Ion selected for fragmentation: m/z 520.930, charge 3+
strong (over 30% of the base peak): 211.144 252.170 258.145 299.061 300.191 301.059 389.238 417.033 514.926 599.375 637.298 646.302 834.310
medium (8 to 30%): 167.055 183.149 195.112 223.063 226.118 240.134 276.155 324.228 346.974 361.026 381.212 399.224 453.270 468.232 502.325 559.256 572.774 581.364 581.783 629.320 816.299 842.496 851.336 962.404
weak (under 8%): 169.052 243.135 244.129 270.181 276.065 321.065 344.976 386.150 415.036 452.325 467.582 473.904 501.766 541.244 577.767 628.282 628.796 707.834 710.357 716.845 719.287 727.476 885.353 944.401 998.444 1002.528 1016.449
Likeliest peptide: (+27.99)-LKEC(+57.02)C(+57.02)DKPLLEK, fairly high
PTMs: formylation on the N-terminus, carbamidomethylation on C4 and carbamidomethylation on C5 | Chemical formula: C66H113N17O22S2 | Calculated mass: 1559.7688 Da | Protein's organism: Bos taurus
Labelled peaks:
| m/z | ion |
|---|---|
| 183.149 | int PL-28 |
| 211.144 | int PL |
| 243.135 | int LE |
| 244.129 | int DK |
| 252.170 | b2-18 |
| 258.145 | y2-18 |
| 270.181 | b2 |
| 276.065 | int C(+57.02)D |
| 276.155 | y2 |
| 300.191 | y5^2+ |
| 321.065 | int C(+57.02)C(+57.02) |
| 324.228 | int PLL |
| 381.212 | b3-18 |
| 389.238 | y3 |
| 399.224 | b3 |
| 452.325 | int KPLL |
| 453.270 | int PLLE |
| 473.904 | y11^3+ |
| 501.766 | y8^2+ |
| 502.325 | y4 |
| 514.926 | precursor-18^3+ |
| 541.244 | b4-18 |
| 559.256 | b4 |
| 572.774 | y9-18^2+ |
| 577.767 | b9-18^2+ |
| 581.364 | y5-18 |
| 581.783 | y9^2+ |
| 599.375 | y5 |
| 637.298 | y10-18^2+ |
| 646.302 | y10^2+ |
| 707.834 | b11^2+ |
| 710.357 | y11^2+ |
| 719.287 | b5 |
| 727.476 | y6 |
| 816.299 | b6-18 |
| 834.310 | b6 |
| 842.496 | y7 |
| 944.401 | b7-18 |
| 962.404 | b7 |
| 1002.528 | y8 |

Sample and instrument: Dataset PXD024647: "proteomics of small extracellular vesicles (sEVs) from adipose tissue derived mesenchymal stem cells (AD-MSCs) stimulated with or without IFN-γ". Material from Homo sapiens was analysed. Experimental condition: strain: adipose tissue-derived mesenchymal stem cells (passage 4); material: small extracellular vesicles from culture supernatant; treatment: interferon gamma pre-conditioning; medium: serum-free advanced DMEM with GlutaMAX; time: 48 h conditioning; extract: ultracentrifugation-enriched small extracellular vesicles, tryptic digest. Proteolysis: trypsin. These spectra were measured on Q Exactive HF.